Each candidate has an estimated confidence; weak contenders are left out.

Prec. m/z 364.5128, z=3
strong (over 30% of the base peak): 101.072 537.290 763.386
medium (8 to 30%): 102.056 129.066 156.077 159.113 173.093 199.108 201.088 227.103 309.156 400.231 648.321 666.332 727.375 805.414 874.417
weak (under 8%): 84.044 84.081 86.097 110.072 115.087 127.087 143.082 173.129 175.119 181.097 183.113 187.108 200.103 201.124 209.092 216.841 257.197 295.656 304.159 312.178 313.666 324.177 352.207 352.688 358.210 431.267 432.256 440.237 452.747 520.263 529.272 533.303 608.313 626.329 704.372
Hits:
1. GAAEPEPQRH | firm, 99%
Modifications: none; Calculated mass: 1090.5156 Da; Precursor error: +0.9 ppm; Cleavages seen: 8 of 9; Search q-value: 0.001; From protein: Telomeric repeat-binding factor 2-interacting protein 1 (TERF2IP, Q9NYB0); Organism: Homo sapiens; Observed mass: 1090.517 Da
Peak identities:
m/z 84.04: immonium E-H2O
m/z 101.07: a_2
m/z 102.06: immonium E
m/z 110.07: immonium H
m/z 115.09: int AA-CO
m/z 129.07: b_2
m/z 143.08: int AA
m/z 156.08: y_1
m/z 173.09: int AE-CO
m/z 199.11: int EP-CO
m/z 200.10: b_3
m/z 201.09: int AE
m/z 209.09: int EP-H2O
m/z 227.10: int EP
m/z 312.18: y_2
m/z 440.24: y_3
m/z 520.26: y_4-NH3
m/z 537.29: y_4
m/z 608.31: int PEPQR
m/z 648.32: y_5-H2O
m/z 666.33: y_5
m/z 763.39: y_6
m/z 874.42: y_7-H2O

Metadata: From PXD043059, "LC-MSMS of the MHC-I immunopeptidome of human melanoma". The sample material stems from Homo sapiens. The sample: extract: MHC class I immunoprecipitated peptides. No protease step here; the peptides were measured undigested. Analysis was carried out on orbitrap.